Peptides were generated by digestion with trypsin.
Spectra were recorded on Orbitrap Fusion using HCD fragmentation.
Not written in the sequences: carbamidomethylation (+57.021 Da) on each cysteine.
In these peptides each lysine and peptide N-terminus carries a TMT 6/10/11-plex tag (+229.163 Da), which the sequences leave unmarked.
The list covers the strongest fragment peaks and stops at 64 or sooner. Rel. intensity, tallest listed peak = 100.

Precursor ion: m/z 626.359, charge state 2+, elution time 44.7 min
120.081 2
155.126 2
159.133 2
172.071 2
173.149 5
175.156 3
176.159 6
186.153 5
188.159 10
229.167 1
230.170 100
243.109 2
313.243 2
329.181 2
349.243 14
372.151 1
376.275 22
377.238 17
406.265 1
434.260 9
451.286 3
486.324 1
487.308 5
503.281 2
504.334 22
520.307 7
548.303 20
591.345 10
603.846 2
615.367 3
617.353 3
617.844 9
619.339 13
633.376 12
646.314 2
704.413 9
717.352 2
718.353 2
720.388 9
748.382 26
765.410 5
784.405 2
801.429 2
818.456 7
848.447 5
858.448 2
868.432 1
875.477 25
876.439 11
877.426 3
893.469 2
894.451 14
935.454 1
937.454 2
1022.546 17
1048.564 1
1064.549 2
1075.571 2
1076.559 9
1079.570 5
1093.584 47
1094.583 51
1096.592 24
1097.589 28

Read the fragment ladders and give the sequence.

Precursor neutral mass is 1250.703 Da (m/z 626.359, charge state 2+).

The y series goes from the C-terminus, and its starting value is water plus a proton (19.018):
y1 376.275: +357.257 = K(+229.16)
y2 504.334: +128.059 = Q
y3 633.376: +129.042 = E
y4 704.413: +71.037 = A
y5 818.456: +114.043 = N
y6 875.477: +57.021 = G
Difference between MH+ and the last y ion: 376.23 = F with the terminal +229.16

Beginning at a proton (1.007), read the b ions from the N-terminus:
b1 377.238: +376.231 = F with the terminal +229.16
b2 434.260: +57.022 = G
b3 548.303: +114.043 = N
b4 619.339: +71.036 = A
b5 748.382: +129.043 = E
b6 876.439: +128.057 = Q
Taking water and the last b ion from MH+ leaves 357.26 = K(+229.16)

Calculated mass 1250.702 Da; matched peptide FGNAEQK.

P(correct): 0.99
Labelled peaks: {"cleaved tag": 230.170, "b5": 748.382, "y6": 875.477, "y2": 504.334, "y1": 376.275, "b3": 548.303, "b1": 377.238, "a1": 349.243, "b4": 619.339, "y3": 633.376, "b6": 876.439, "a4": 591.345, "y4": 704.413, "precursor-NH3++": 617.844, "b2": 434.260, "a5": 720.388, "a3": 520.307, "y5": 818.456, "a6": 848.447, "y2-NH3": 487.308, "precursor-H2O++": 617.353, "y3-H2O": 615.367, "y5-NH3": 801.429, "y6-NH3": 858.448, "F immonium": 120.081, "internal GNA": 243.109, "a2": 406.265, "internal GNAE": 372.151, "y2-H2O": 486.324}